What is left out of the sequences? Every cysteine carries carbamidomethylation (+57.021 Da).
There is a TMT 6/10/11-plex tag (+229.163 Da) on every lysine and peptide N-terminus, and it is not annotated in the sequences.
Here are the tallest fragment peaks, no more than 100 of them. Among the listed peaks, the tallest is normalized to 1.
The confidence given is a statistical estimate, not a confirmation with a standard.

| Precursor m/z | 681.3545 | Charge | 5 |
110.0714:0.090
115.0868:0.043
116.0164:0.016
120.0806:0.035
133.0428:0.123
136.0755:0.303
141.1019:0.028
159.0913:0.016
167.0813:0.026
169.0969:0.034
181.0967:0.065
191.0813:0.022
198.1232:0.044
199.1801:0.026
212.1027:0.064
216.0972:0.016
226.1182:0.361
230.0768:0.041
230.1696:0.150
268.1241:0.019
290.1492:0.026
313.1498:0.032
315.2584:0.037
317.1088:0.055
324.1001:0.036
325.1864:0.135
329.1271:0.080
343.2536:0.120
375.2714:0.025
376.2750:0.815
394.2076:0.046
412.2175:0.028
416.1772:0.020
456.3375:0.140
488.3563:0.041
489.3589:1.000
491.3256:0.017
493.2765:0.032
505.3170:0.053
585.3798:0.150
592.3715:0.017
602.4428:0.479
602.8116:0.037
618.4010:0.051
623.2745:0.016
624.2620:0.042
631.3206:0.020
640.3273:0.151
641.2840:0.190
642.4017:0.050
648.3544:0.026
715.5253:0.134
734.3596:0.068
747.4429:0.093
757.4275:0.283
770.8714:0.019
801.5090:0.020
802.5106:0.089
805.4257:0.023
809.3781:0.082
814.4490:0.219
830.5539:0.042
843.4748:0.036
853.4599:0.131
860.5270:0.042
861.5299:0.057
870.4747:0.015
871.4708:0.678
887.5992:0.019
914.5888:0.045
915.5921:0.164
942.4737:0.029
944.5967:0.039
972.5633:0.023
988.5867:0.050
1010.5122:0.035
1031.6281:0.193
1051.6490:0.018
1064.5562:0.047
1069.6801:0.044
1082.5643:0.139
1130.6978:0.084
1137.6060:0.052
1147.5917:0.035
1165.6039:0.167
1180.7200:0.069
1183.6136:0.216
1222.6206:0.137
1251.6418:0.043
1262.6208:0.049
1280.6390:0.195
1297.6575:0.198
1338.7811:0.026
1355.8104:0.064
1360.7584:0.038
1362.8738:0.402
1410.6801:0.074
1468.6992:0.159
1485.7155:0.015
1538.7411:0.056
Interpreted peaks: y1 376.2750, y2 489.3589, y3 602.4428, y4 715.5253, y5 830.5539, y6 944.5967, y7 1031.6281, y8 1130.6978, y10 1355.8104, b1 343.2536, b2 456.3375, b3 585.3798, b4 642.4017, b5 757.4275, b6 814.4490, b7 871.4708, b9 1082.5643, b10 1183.6136, b12 1297.6575, b14 1485.7155, y10-NH3 1338.7811, b7-H2O 853.4599, b9-H2O 1064.5562, b10-H2O 1165.6039, b11-H2O 1222.6206, b12-NH3 1280.6390, b13-H2O 1410.6801, b14-NH3 1468.6992, b15-H2O 1538.7411, a1 315.2584, a7 843.4748, internal PA-CO 141.1019, internal PA 169.0969, internal PQ-CO 198.1232, internal PN 212.1027, internal NT 216.0972, internal PQ 226.1182, internal ND 230.0768, internal PNT 313.1498, internal SND 317.1088, internal YC 324.1001, internal PQV 325.1864, internal CPA 329.1271, internal PAPQ 394.2076, internal PQVS 412.2175, internal VSND 416.1772, internal PAPQV 493.2765, internal PQVSND 641.2840, imm C(cam) 133.0428, imm Y 136.0755, intact tag 230.1696
Hits:
  LLEGDGGPNTGGMGAYCPAPQVSNDLLLK 99%
Calculated monoisotopic mass: 3401.7365 Da | Mass error: -0.1 ppm | Intensity explained: 76% | Bond coverage: 20 of 28 | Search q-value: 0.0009 | Source protein: Trifunctional purine biosynthetic protein adenosine-3 (GART, P22102) | Position in protein: 221-249 | Species: Homo sapiens | Stretches of unproven order: P8-N9, M13-G14, A15-A19, P20-Q21

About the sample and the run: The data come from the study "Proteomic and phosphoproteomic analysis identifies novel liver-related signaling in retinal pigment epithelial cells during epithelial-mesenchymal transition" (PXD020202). The material is from Homo sapiens. The sample: strain: hiPSC-derived retinal pigment epithelium (from IMR-90 fibroblast iPSCs); material: cells. Digestion: trypsin. Instrument used: Q Exactive. Where isotope peaks gave a fragment's charge, it was converted to its singly charged m/z.